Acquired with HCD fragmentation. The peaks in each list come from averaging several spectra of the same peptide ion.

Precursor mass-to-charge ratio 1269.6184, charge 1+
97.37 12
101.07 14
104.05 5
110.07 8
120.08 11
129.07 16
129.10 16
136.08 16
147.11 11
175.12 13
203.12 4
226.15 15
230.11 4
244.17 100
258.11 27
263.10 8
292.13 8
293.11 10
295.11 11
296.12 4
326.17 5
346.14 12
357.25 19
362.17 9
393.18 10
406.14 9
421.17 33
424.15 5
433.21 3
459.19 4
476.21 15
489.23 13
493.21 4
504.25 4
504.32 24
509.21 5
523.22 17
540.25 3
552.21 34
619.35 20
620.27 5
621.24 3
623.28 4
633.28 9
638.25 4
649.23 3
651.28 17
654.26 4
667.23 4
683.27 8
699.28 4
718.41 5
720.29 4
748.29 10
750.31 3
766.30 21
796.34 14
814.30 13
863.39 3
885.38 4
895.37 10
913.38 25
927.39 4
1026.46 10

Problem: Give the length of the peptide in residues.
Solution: Residues: 11.

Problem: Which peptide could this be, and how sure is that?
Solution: GAEYMVDFLPK, probability 99%

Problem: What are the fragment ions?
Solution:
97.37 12 unassigned
101.07 14 a2
104.05 5 immonium M
110.07 8 unassigned
120.08 11 immonium F
129.07 16 b2
129.10 16 y1-H2O
136.08 16 immonium Y
147.11 11 y1
175.12 13 unassigned
203.12 4 unassigned
226.15 15 y2-H2O
230.11 4 a3
244.17 100 y2
258.11 27 b3
263.10 8 int. DF
292.13 8 unassigned
293.11 10 int. EY
295.11 11 int. YM
296.12 4 unassigned
326.17 5 unassigned
346.14 12 int. MVD
357.25 19 y3
362.17 9 int. VDF
393.18 10 a4
406.14 9 int. EYM-H2O
421.17 33 b4
424.15 5 int. EYM
433.21 3 unassigned
459.19 4 unassigned
476.21 15 unassigned
489.23 13 unassigned
493.21 4 int. MVDF
504.25 4 unassigned
504.32 24 y4
509.21 5 int. YMVD
523.22 17 int. EYMV
540.25 3 unassigned
552.21 34 b5
619.35 20 y5
620.27 5 unassigned
621.24 3 unassigned
623.28 4 a6
633.28 9 unassigned
638.25 4 unassigned
649.23 3 unassigned
651.28 17 b6
654.26 4 unassigned
667.23 4 unassigned
683.27 8 unassigned
699.28 4 unassigned
718.41 5 y6
720.29 4 unassigned
748.29 10 b7-H2O
750.31 3 unassigned
766.30 21 b7
796.34 14 unassigned
814.30 13 unassigned
863.39 3 unassigned
885.38 4 a8
895.37 10 b8-H2O
913.38 25 b8
927.39 4 unassigned
1026.46 10 b9

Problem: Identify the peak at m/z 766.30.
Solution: The peak at m/z 766.30 belongs to b7, i.e. the first 7 residues (GAEYMVD), charge 1+.

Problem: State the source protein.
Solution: Nitrogen regulatory protein P-II 1 (glnB, P0A9Z1), residues 48 to 58.

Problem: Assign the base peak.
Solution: The signal at m/z 244.17 is annotated y2: the last 2 residues (PK), charge 1+.